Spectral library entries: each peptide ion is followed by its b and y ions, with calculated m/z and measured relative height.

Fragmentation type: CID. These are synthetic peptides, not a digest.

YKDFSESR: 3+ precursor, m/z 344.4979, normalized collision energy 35
175.119 <132> <y1>
196.100 <38> <y3++>
239.616 <170> <y4++>
262.151 <868> <y2>
277.634 <38> <b4++>
292.166 <76> <b2>
313.151 <76> <y5++>
321.150 <340> <b5++>
370.664 <19> <y6++>
385.671 <226> <b6++>
391.194 <1000> <y3>
407.193 <76> <b3>
429.187 <38> <b7++>
434.712 <490> <y7++>
478.226 <189> <y4>
554.261 <113> <b4>
641.293 <57> <b5>

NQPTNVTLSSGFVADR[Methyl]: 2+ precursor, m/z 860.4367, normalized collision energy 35
375.199 <30> <y3>
474.267 <30> <y4>
555.252 <10> <b5>
621.336 <30> <y5>
654.321 <130> <b6>
678.357 <80> <y6>
739.386 <1000> <y14++>
755.368 <30> <b7>
765.389 <180> <y7>
803.415 <40> <y15++>
852.421 <230> <y8>
868.452 <10> <b8>
955.484 <40> <b9>
965.505 <100> <y9>
1042.516 <20> <b10>
1066.553 <380> <y10>
1165.621 <50> <y11>
1246.606 <10> <b12>
1279.664 <50> <y12>
1345.675 <20> <b13>
1380.712 <10> <y13>
1477.765 <250> <y14>
1531.739 <10> <b15>

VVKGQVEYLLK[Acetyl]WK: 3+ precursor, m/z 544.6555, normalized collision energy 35
199.144 <80> <b2>
306.197 <40> <b6++>
308.694 <110> <y4++>
327.239 <40> <b3>
333.192 <240> <y2>
365.237 <120> <y5++>
370.719 <330> <b7++>
446.768 <250> <y6++>
452.250 <250> <b8++>
503.298 <680> <y3>
508.792 <500> <b9++>
511.289 <50> <y7++>
512.319 <80> <b5>
560.824 <20> <y8++>
565.334 <270> <b10++>
611.388 <110> <b6>
616.382 <1000> <y4>
650.387 <320> <b11++>
653.364 <10> <y10++>
717.411 <520> <y11++>
729.466 <380> <y5>
740.430 <250> <b7>
743.427 <270> <b12++>
766.945 <60> <y12++>
892.529 <380> <y6>
903.493 <170> <b8>
1016.578 <80> <b9>
1021.572 <30> <y7>

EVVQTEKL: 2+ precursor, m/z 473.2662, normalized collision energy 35
229.118 <162> <b2>
260.197 <419> <y2>
309.676 <581> <y5++>
328.187 <54> <b3>
359.211 <635> <y6++>
389.239 <378> <y3>
407.719 <419> <b7++>
408.745 <108> <y7++>
456.245 <662> <b4>
490.287 <1000> <y4>
557.293 <27> <b5>
618.346 <662> <y5>
686.336 <122> <b6>
717.414 <459> <y6>
814.430 <176> <b7>

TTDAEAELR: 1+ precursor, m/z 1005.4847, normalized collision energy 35
288.203 <90> <y2>
488.283 <240> <y4>
518.209 <20> <b5>
589.246 <20> <b6>
617.325 <30> <y5>
688.362 <1000> <y6>
803.389 <70> <y7>
831.373 <30> <b8>
904.437 <10> <y8>

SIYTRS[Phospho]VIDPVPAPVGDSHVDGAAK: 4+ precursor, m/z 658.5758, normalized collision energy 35
201.123 <40> <b2>
231.121 <20> <y5++>
262.136 <10> <y8+++>
300.479 <10> <y9+++>
346.208 <110> <y4>
349.185 <10> <y7++>
352.509 <20> <y11+++>
364.187 <20> <b3>
384.860 <50> <y12+++>
392.701 <90> <y8++>
394.671 <30> <b6++>
440.890 <340> <y14+++>
444.205 <150> <b7++>
450.215 <60> <y9++>
461.235 <90> <y5>
465.234 <30> <b4>
473.912 <30> <y15+++>
478.725 <130> <y10++>
500.747 <70> <b8++>
506.263 <220> <y16+++>
528.259 <70> <y11++>
544.606 <180> <y17+++>
558.260 <530> <b9++>
560.304 <110> <y6>
576.786 <1000> <y12++>
582.300 <70> <y18+++>
606.787 <150> <b10++>
612.304 <160> <y13++>
615.323 <90> <y19+++>
621.336 <60> <b5>
670.989 <50> <y20+++>
697.363 <50> <y7>
704.847 <40> <b12++>
710.365 <30> <y15++>
723.023 <20> <y21+++>
724.356 <60> <b20+++>
740.366 <60> <b13++>
756.706 <50> <y22+++>
758.891 <740> <y16++>
762.698 <40> <b21+++>
781.705 <30> <b22+++>
784.395 <280> <y8>
788.892 <160> <b14++>
805.384 <60> <b23+++>
811.060 <900> <y23+++>
816.405 <300> <y17++>
829.063 <50> <b24+++>
838.426 <40> <b15++>
848.755 <90> <y24+++>
866.937 <30> <b16++>
872.947 <130> <y18++>
887.402 <60> <b7>
899.422 <60> <y9>
922.481 <30> <y19++>
924.451 <20> <b17++>
956.443 <190> <y10>
1000.486 <120> <b8>
1005.980 <40> <y20++>
1055.512 <20> <y11>
1115.513 <210> <b9>
1152.564 <90> <y12>
1212.566 <10> <b10>
1223.601 <10> <y13>
1311.634 <60> <b11>
1320.654 <20> <y14>

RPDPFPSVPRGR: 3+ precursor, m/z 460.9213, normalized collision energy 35
185.098 <10> <b3++>
194.624 <10> <y3++>
243.151 <20> <y4++>
254.161 <80> <b2>
369.188 <420> <b3>
384.727 <210> <y7++>
448.735 <30> <b8++>
466.241 <10> <b4>
485.294 <60> <y4>
497.261 <10> <b9++>
506.788 <1000> <y9++>
564.301 <50> <y10++>
584.363 <20> <y5>
603.823 <10> <b11++>
612.828 <50> <y11++>
613.309 <90> <b5>
768.448 <50> <y7>
797.394 <10> <b7>

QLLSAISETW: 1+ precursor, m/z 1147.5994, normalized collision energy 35
513.303 <100> <b5>
522.219 <20> <y4>
626.387 <230> <b6>
635.304 <50> <y5>
706.341 <60> <y6>
713.419 <80> <b7>
793.373 <130> <y7>
842.462 <320> <b8>
906.457 <120> <y8>
943.509 <1000> <b9>
1019.541 <10> <y9>

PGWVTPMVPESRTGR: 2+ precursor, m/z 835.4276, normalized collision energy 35
333.188 <86> <y3>
341.161 <371> <b3>
401.712 <57> <y7++>
440.229 <200> <b4>
451.246 <29> <y8++>
516.766 <114> <y9++>
541.277 <257> <b5>
565.293 <286> <y10++>
576.321 <543> <y5>
615.817 <200> <y11++>
638.330 <57> <b6>
665.351 <143> <y12++>
669.337 <29> <b12++>
705.364 <86> <y6>
719.861 <114> <b13++>
748.372 <57> <b14++>
758.390 <257> <y13++>
769.370 <200> <b7>
786.901 <200> <y14++>
802.417 <1000> <y7>
868.439 <229> <b8>
901.485 <114> <y8>
965.491 <29> <b9>
1032.526 <86> <y9>
1094.534 <286> <b10>
1129.578 <886> <y10>
1230.626 <257> <y11>
1329.694 <57> <y12>
1337.667 <57> <b12>
1495.736 <114> <b14>